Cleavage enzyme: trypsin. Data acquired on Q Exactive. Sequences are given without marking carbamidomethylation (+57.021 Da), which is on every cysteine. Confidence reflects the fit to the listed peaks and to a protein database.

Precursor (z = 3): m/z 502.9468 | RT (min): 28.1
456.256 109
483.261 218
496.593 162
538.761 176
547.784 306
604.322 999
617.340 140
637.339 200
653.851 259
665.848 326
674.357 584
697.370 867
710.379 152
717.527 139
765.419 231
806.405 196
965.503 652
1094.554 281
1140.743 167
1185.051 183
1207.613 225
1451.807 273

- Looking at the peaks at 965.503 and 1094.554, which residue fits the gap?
  gap=129.051; residue=glutamate (E); residue mass=129.043

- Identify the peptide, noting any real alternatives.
  #1 LSVLEAEKYQQAK: secure

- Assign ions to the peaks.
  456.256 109 y4-18
483.261 218 y8^2+
496.593 162 n/a
538.761 176 n/a
547.784 306 y9^2+
604.322 999 y10^2+
617.340 140 n/a
637.339 200 y5
653.851 259 y11^2+
665.848 326 n/a
674.357 584 n/a
697.370 867 y12^2+
710.379 152 n/a
717.527 139 n/a
765.419 231 y6
806.405 196 n/a
965.503 652 y8
1094.554 281 y9
1140.743 167 n/a
1185.051 183 n/a
1207.613 225 y10
1451.807 273 n/a

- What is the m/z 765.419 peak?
  The peak at m/z 765.419 belongs to y6, i.e. the last 6 residues (KYQQAK), charge 1+.